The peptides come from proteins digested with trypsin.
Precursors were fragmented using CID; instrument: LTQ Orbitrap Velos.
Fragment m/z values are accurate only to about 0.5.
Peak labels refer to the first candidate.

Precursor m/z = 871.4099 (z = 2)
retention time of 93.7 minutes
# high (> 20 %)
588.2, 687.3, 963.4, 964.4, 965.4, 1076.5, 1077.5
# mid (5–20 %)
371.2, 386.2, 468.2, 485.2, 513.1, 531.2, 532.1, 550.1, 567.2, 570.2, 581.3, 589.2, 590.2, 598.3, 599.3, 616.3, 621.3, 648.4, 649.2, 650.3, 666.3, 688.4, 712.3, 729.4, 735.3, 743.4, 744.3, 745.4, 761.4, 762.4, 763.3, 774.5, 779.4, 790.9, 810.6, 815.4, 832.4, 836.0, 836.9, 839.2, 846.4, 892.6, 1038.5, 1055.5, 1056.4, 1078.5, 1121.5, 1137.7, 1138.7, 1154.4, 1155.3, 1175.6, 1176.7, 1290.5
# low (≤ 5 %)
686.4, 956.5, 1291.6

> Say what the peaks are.
y3 +GER[Label:13C(6)15N(4)]: 371.2
y4 +C[Carbamidomethyl]: 531.2
y5 +G: 588.2
y6 +V: 687.3
y8 +IY: 963.4
y9 +I: 1076.5
y10 +V: 1175.6
b5: 567.2
b6 +V: 666.3
b7 +I: 779.4
b9 +IY: 1055.5
y4-H2O: 513.1
y5-H2O: 570.2
b5-NH3: 550.1
b6-H2O: 648.4
b7-NH3: 762.4
b9-NH3: 1038.5
y5 M+1: 589.2
y6 M+1: 688.4
b7-NH3 M+1: 763.3
y8 M+1: 964.4
y9 M+1: 1077.5
y10 M+1: 1176.7

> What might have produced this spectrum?
YSNSDVIIYVGC[Carbamidomethyl]GER[Label:13C(6)15N(4)], 99%

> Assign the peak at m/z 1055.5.
The ion observed at m/z 1055.5 is b9. It represents the first 9 residues (YSNSDVIIY), charge 1+.

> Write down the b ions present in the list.
b5, b6, b7 and b9.

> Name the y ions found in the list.
y3, y4, y5, y6, y8, y9 and y10.